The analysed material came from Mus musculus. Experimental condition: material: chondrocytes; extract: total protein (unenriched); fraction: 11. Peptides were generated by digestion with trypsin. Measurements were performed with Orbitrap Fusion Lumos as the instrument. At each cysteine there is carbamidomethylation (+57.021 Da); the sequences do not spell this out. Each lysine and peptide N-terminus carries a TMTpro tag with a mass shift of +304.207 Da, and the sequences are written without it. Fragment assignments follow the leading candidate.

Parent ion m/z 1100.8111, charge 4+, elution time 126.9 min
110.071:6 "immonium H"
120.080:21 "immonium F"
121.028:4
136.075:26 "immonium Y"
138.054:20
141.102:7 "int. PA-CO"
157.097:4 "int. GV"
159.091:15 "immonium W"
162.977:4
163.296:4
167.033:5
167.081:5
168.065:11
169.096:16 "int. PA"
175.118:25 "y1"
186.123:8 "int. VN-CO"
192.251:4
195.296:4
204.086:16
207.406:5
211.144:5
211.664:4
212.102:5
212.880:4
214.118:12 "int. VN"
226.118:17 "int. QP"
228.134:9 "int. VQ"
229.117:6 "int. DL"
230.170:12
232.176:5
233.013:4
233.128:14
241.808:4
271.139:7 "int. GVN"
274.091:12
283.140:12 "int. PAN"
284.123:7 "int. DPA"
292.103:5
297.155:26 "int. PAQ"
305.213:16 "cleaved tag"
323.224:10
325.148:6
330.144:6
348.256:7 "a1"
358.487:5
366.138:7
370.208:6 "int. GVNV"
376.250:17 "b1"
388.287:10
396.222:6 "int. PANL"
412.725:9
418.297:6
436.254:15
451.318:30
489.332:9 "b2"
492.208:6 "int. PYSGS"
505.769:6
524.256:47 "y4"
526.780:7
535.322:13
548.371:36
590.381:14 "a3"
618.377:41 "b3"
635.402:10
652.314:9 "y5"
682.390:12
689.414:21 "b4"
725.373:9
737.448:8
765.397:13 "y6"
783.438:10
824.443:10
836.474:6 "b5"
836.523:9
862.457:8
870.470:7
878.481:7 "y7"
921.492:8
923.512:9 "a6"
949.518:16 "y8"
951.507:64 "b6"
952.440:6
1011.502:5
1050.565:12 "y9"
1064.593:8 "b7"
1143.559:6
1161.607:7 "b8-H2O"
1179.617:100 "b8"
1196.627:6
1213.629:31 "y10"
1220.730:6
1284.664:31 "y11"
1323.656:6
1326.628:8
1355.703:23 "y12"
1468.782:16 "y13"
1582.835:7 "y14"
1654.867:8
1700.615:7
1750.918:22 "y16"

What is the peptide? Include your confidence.
ALEAFDLDPAQWGVNVQPYSGSPANLAAYTALLQPHDR (confident, 99%)

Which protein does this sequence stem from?
Serine hydroxymethyltransferase, mitochondrial (Shmt2, Q9CZN7), residues 123 to 160.

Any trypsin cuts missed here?
None present.

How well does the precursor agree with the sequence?
-1.0 ppm, based on a calculated m/z of 1100.8122.

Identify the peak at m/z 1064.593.
Assignment for m/z 1064.593: b7, i.e. the first 7 residues (ALEAFDL), charge 1+.